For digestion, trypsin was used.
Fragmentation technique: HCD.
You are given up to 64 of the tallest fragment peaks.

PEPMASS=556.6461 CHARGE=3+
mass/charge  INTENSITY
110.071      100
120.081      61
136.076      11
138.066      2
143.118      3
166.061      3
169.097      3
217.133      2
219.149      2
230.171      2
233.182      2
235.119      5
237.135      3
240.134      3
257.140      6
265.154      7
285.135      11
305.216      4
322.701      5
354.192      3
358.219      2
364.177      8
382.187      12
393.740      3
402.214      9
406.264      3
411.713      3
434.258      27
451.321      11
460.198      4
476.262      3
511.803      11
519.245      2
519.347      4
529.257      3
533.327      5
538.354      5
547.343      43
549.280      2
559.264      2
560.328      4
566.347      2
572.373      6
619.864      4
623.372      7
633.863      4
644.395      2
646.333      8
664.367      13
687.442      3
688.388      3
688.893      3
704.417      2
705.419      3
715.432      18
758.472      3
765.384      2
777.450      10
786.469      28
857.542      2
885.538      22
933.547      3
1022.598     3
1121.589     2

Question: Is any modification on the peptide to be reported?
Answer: Yes. Modification(s): a TMTpro tag on the N-terminus.

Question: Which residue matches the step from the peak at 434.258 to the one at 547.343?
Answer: Observed difference: 113.085. Matching residue: leucine or isoleucine (L/I). Residue mass: 113.084.

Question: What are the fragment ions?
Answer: 265.154 y2 | 402.214 y3 | 549.280 y4 | 646.333 y5 | 1121.589 y10 | 434.258 b1 | 547.343 b2 | 644.395 b3 | 715.432 b4 | 786.469 b5 | 885.538 b6 | 1022.598 b7 | 511.803 b7++ | 560.328 b8++ | 633.863 b9++ | 406.264 a1 | 519.347 a2 | 687.442 a4 | 758.472 a5 | 857.542 a6 | 169.097 int(PA) | 235.119 int(HP) | 237.135 int(VH) | 240.134 int(PAA) | 257.140 int(FH-CO) | 285.135 int(FH) | 382.187 int(HPF) | 476.262 int(PAAVH) | 519.245 int(HPFH) | 529.257 int(PFHF) | 110.071 Imm-H | 120.081 Imm-F | 305.216 whole tag

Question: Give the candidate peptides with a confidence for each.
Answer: [+304.2071]-ELPAAVHPFHFV
Assignment confidence: 99%
Alternatives: none

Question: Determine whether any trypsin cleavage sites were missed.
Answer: None present.

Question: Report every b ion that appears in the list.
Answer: b1, b2, b3, b4, b5, b6, b7, b8 and b9.